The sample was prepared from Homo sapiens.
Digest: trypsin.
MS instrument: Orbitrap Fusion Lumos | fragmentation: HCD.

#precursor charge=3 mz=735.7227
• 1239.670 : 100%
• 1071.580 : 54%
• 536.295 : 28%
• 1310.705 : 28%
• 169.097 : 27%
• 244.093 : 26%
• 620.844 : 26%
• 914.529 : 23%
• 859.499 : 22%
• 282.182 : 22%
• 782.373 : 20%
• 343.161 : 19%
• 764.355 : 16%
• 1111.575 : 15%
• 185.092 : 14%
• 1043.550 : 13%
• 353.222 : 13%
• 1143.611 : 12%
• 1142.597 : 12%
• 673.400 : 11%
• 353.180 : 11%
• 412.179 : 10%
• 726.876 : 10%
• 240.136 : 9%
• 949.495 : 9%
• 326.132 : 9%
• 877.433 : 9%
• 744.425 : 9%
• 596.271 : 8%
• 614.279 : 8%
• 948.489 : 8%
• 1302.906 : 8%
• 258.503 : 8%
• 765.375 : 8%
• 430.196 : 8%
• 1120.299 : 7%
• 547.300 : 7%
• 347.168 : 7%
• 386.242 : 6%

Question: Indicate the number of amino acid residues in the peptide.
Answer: Peptide length = 21 residues.

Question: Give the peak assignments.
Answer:
169.097 int. PA
185.092 int. SP
240.136 int. APA
244.093 b_2
282.182 int. PAL
326.132 b_3-NH3
343.161 b_3
353.180 int. PSPA
412.179 b_4-H2O
430.196 b_4
536.295 y_9++
596.271 b_6-H2O
614.279 b_6
673.400 y_5
764.355 b_8-H2O
782.373 b_8
859.499 y_7
1071.580 y_9
1239.670 y_11
1310.705 y_12

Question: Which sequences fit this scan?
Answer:
1. QDVSPSPALAPAPDSVEQLRK | very high

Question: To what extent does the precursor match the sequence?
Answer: The mass error is +1.2 ppm, as the calculated m/z is 735.7218.

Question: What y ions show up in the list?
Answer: y5, y7, y9, y11 and y12.

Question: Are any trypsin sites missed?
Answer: The number of missed sites is 1: after R20.

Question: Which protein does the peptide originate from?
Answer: DENN domain-containing protein 1A (DENND1A, Q8TEH3), residues 983 to 1003.